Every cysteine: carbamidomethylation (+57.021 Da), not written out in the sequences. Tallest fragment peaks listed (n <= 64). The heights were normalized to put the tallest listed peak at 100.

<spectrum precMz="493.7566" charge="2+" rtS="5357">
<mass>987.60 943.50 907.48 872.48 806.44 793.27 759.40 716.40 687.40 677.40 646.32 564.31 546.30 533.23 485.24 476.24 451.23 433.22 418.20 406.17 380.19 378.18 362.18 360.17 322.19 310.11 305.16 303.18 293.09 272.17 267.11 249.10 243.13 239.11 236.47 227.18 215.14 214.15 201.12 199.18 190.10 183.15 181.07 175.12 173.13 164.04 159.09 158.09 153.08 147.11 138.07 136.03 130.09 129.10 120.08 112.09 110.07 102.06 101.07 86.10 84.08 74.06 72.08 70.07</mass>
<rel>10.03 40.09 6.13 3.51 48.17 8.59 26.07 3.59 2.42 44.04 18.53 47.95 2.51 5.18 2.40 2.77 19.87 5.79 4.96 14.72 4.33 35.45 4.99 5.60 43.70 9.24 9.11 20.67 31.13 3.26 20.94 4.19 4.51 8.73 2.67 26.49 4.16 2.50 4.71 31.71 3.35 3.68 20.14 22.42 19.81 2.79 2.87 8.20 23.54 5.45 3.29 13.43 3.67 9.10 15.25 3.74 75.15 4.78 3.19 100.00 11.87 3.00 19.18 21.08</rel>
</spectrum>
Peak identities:
175.12	y1 +R
322.19	y2 +F
451.23	y3 +E
564.31	y4 +I
677.40	y5 +L
806.44	y6 +E
181.07	b1 +[Carbamyl]-H
310.11	b2 +E
158.09	y1-NH3
305.16	y2-NH3
433.22	y3-H2O
153.08	a1
485.24	p-NH3(2+)
199.18	internal LI-CO
215.14	internal EL-CO
227.18	internal LI
243.13	internal EL
86.10	imm. L/I
102.06	imm. E
110.07	imm. H
112.09	imm. R-NH3
120.08	imm. F
Best match: [Carbamyl]-HELIEFR
Match confidence: 90%
Modifications: carbamylation on the N-terminus
Chemical formula: C44H67N13O13
Theoretical neutral mass: 985.4981 Da
Precursor error: +0.5 ppm
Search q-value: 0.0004
Species: Rattus norvegicus
Precursor neutral mass: 985.499 Da

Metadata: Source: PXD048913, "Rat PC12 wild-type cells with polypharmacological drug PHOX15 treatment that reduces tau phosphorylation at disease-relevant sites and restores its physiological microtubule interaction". Taxon: Rattus norvegicus. Digestion enzyme: trypsin. The spectra were recorded on Q Exactive.